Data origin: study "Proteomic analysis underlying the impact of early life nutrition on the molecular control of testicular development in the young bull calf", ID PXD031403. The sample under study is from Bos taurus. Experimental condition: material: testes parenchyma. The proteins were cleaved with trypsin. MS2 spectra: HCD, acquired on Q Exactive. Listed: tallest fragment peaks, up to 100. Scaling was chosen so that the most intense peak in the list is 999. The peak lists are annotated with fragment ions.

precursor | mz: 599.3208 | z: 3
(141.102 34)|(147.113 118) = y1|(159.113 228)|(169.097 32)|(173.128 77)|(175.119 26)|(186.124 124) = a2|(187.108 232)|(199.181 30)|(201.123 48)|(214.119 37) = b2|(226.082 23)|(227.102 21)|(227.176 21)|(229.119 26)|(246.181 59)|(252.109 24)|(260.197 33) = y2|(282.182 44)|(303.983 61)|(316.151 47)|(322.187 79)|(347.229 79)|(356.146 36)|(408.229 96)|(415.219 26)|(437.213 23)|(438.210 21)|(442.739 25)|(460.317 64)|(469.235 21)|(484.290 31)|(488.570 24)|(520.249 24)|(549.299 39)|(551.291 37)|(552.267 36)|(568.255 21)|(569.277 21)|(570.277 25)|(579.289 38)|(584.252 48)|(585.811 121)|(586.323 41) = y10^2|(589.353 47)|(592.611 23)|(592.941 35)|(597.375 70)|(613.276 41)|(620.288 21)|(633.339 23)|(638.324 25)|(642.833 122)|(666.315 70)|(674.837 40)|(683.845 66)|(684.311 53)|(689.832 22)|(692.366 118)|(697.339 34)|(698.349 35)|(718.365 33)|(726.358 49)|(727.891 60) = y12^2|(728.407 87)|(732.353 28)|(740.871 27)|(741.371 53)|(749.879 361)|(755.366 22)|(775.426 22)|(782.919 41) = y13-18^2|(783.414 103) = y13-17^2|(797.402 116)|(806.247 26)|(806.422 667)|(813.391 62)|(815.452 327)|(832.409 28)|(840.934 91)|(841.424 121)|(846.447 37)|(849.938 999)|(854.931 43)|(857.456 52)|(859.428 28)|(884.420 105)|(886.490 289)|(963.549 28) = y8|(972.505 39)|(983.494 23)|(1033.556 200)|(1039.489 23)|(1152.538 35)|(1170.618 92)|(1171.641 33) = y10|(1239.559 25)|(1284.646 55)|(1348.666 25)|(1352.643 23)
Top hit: NVQPWHAGQYEILLK
Confidence: 90%
Calculated mass: 1794.9417 Da
Explained intensity: 8%
Bond coverage: 6 of 14
Organism: Bos taurus
Neutral mass: 1794.941 Da
Probably mixed in: VSLDVNHFAPEELTVK, 3+, precursor 599.98. Ions: 187.108 [b2] | 246.181 [y2] | 347.229 [y3] | 415.219 [b4] | 589.353 [y5] | 815.452 [y7] | 886.490 [y8] | 983.494 [b9] | 1033.556 [y9] | 1170.618 [y10]